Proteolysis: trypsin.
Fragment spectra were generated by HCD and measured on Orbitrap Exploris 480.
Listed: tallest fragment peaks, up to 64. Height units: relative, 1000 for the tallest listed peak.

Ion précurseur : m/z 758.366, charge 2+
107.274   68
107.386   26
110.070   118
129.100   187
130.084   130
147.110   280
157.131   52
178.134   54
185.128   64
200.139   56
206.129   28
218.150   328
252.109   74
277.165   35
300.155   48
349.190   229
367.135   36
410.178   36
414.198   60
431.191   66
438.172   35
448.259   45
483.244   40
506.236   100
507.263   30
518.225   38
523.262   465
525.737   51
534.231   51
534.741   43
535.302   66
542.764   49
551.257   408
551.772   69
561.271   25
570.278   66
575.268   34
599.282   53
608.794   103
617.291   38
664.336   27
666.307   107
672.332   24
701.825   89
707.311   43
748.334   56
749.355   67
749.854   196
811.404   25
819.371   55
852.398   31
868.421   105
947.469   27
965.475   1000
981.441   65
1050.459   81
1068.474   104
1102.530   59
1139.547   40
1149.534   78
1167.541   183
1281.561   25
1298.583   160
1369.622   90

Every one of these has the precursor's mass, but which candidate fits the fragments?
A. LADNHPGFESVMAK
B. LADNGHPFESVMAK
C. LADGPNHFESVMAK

Which one? A, LADNHPGFESVMAK. For the b and y ions, the match counts are 25 for A, 22 for B and 18 for C.

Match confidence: 99%
Peaks accounted for:
110.070  Imm-H
130.084  y(1)-NH3
147.110  y(1)
157.131  a(2)
185.128  b(2)
200.139  y(2)-H2O
218.150  y(2)
252.109  internal NH
300.155  b(3)
349.190  y(3)
367.135  internal DNH
414.198  b(4)
431.191  internal PGFE
438.172  internal ADNH
448.259  y(4)
483.244  y(9)^2
518.225  internal PGFES
523.262  a(5)
525.737  b(10)-H2O^2
534.231  b(5)-NH3
534.741  b(10)^2
542.764  y(10)-H2O^2
551.257  b(5)
551.772  y(10)^2
575.268  b(11)-H2O^2
608.794  y(11)^2
617.291  internal PGFESV
664.336  y(6)
666.307  y(12)^2
701.825  y(13)^2
749.355  precursor-H2O^2
749.854  precursor-NH3^2
811.404  y(7)
852.398  b(8)
868.421  y(8)
947.469  y(9)-H2O
965.475  y(9)
981.441  b(9)
1050.459  b(10)-H2O
1068.474  b(10)
1102.530  y(10)
1139.547  a(11)
1149.534  b(11)-H2O
1167.541  b(11)
1281.561  b(12)-NH3
1298.583  b(12)
1369.622  b(13)